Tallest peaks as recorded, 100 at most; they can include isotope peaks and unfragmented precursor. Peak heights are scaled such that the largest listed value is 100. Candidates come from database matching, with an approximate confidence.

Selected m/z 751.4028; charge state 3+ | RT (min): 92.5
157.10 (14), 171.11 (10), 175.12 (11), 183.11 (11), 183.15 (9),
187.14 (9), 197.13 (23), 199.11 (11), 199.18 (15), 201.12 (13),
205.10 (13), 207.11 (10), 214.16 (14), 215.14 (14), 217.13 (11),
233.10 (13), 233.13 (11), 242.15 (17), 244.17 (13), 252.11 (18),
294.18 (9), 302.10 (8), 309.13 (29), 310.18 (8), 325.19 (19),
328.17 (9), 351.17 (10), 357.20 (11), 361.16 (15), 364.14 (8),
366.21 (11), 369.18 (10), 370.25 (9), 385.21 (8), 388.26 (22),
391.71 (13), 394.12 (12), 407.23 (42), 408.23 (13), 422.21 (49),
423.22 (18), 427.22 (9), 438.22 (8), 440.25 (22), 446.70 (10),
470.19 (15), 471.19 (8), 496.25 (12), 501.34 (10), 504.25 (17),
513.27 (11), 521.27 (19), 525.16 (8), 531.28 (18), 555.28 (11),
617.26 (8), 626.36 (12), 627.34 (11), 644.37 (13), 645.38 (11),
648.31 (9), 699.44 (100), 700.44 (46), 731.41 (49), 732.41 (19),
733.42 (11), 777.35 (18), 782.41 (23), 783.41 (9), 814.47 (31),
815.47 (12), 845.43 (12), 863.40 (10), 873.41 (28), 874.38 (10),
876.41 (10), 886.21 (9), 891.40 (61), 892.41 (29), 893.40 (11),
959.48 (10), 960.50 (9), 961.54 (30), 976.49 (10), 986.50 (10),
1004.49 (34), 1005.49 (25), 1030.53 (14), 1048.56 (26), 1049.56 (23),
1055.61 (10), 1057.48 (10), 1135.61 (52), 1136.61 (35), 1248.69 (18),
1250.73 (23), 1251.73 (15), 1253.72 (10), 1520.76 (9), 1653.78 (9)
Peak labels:
388.26 → y3
501.34 → y4
699.44 → y6
814.47 → y7
961.54 → y8
1048.56 → y9
1248.69 → y11
242.15 → b2
531.28 → b5
644.37 → b6
370.25 → y3-H2O
513.27 → b5-H2O
627.34 → b6-NH3
873.41 → b8-H2O
986.50 → b9-H2O
214.16 → a2
361.16 → internal ISC[Carbamidomethyl]
427.22 → internal DPTL
440.25 → internal PTLQ
700.44 → y6 isotope
815.47 → y7 isotope
1049.56 → y9 isotope
What it could be:
1. QISTTISC[Carbamidomethyl]ILSSFDPTLQLK, probability 0.99
Modified residues: carbamidomethylation on C8; Error: +4.3 ppm; Measured neutral mass: 2251.187 Da
Probably co-isolated: NHGIPEENIITMMYDDVANNPLNPYK [z=4] - b2 252.11, b3 309.13, y2 310.18, y3 407.23, b4 422.21, y4 521.27, b6 648.31, y6 731.41, b7 777.35, b8 891.40, y9 1030.53

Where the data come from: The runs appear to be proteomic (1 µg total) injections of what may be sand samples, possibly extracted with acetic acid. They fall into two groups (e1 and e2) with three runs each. The digestion used trypsin. Tandem mass spectra were obtained by HCD.